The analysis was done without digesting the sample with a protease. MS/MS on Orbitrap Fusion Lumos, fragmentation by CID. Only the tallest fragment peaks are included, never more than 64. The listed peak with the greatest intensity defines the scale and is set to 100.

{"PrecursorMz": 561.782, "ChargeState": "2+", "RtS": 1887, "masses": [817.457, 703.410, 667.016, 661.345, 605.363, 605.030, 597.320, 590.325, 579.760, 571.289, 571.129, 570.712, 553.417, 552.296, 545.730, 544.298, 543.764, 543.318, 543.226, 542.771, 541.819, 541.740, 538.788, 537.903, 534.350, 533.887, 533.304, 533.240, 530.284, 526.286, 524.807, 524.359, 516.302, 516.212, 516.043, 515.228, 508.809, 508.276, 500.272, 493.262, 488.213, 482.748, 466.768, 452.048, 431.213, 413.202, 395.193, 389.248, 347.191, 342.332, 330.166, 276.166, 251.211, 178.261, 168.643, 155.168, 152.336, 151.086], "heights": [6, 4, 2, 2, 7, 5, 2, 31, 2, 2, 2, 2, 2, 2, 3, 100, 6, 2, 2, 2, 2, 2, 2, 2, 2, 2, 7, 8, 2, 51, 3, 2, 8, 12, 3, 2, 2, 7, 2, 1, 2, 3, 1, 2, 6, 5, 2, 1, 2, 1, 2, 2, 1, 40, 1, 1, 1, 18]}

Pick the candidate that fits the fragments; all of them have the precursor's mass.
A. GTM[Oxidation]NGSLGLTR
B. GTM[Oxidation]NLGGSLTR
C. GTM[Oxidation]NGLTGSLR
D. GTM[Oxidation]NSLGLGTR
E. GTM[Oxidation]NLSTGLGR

B, which is GTM[Oxidation]NLGGSLTR. Number of matched b and y ions: 5 for A, 8 for B, 4 for C, 4 for D and 5 for E.

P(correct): 99%
Annotation: 276.166 y2, 389.248 y3, 482.748 y9^2, 515.228 b5-H2O, 516.212 b5-NH3, 533.240 b5, 533.304 y5, 590.325 y6, 703.410 y7, 817.457 y8